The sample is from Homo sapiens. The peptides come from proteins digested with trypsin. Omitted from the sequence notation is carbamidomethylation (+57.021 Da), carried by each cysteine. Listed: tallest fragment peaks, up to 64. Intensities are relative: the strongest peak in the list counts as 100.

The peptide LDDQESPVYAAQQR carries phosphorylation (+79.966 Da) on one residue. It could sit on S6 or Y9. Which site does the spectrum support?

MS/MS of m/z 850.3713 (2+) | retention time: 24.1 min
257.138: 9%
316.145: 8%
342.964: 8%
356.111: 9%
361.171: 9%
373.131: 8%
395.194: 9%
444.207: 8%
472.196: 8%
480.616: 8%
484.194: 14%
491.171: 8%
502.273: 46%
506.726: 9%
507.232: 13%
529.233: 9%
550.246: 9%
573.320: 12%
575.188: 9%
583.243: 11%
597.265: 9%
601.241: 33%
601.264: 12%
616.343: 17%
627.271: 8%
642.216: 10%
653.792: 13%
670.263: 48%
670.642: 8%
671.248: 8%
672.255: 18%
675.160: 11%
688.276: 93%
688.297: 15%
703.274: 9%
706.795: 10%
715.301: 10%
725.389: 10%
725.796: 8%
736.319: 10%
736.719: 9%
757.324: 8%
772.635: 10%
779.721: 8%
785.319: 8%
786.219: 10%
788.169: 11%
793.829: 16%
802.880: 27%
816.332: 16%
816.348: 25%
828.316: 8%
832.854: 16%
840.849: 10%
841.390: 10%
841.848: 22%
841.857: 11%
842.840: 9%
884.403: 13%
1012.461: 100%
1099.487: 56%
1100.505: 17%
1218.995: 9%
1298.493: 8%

Looking at b6 at 688.276, y6 at 816.332 and y8 at 1012.461, the match is with Y9, not with S6. So it is Y9: LDDQESPVY[+79.9663]AAQQR.

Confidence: very high, 99%
Identified fragments: 316.145 a3, 373.131 int. DQE, 444.207 a4, 472.196 b4, 502.273 y4, 506.726 y8++, 550.246 y9++, 573.320 y5, 583.243 b5-H2O, 601.241 b5, 670.263 b6-H2O, 671.248 b6-NH3, 688.276 b6, 736.319 y12++, 785.319 b7, 793.829 y13++, 816.332 y6, 841.857 precursor-NH3++, 884.403 b8, 1012.461 y8, 1099.487 y9